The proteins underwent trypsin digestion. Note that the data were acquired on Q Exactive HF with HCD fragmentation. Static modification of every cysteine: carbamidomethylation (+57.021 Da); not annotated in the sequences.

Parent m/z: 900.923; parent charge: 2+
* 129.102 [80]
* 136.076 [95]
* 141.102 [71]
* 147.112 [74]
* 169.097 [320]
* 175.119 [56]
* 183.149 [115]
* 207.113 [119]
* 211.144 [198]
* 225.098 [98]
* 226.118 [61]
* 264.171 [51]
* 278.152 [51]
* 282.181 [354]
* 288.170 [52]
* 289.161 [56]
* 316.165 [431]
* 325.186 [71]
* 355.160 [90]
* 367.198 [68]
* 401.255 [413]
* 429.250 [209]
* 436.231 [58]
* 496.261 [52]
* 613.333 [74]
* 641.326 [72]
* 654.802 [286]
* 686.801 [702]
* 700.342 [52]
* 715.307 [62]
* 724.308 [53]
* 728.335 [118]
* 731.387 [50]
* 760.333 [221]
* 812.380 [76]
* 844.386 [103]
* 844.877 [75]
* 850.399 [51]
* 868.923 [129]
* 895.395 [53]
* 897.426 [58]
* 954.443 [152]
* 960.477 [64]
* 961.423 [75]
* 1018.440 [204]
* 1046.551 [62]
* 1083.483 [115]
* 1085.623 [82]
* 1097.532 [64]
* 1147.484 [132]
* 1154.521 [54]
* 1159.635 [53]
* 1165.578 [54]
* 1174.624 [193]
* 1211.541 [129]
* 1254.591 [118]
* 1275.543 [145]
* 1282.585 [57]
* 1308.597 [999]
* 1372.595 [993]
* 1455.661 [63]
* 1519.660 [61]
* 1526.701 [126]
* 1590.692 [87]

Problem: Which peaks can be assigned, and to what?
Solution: 175.119 [y1+ +R], 289.161 [y3+ +GG], 436.231 [y4+ +F], 700.342 [y6+ +YT], 961.423 [y9+ +GGM[Oxidation]], 1018.440 [y10+ +G], 1147.484 [y11+ +E], 1275.543 [y13+ +GA], 1372.595 [y14+ +P], 686.801 [y14++], 1519.660 [y15+ +F], 760.333 [y15++], 1590.692 [y16+ +A], 844.386 [y17++ +P], 211.144 [b2+ +IP], 282.181 [b3+ +A], 429.250 [b4+ +F], 897.426 [y9-CH4SO+], 954.443 [y10-CH4SO+], 1154.521 [y12-CH4SO+], 1211.541 [y13-CH4SO+], 1308.597 [y14-CH4SO+], 654.802 [y14-CH4SO++], 1455.661 [y15-CH4SO+], 728.335 [y15-CH4SO++], 1526.701 [y16-CH4SO+], 812.380 [y17-CH4SO++], 264.171 [b3-H2O+], 1083.483 [b12-H2O+], 183.149 [a2+], 401.255 [a4+], 868.923 [prec-CH4SO++], 141.102 [internal PA-CO], 169.097 [internal PA], 226.118 [internal PGA], 316.165 [internal PAF], 355.160 [internal PGAE], 136.076 [Y immonium]

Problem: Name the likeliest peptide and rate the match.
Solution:
1) IPAFPGAEGGGM[Oxidation]YTFGGR - very strong, 99%

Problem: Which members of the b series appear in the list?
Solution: b2, b3 and b4.

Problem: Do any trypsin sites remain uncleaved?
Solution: None present.

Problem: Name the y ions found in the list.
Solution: y1, y3, y4, y6, y9, y10, y11, y13, y14, y15, y16 and y17.

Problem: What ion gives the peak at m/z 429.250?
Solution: It is b4+ at m/z 429.250: the first 4 residues (IPAF), charge 1+.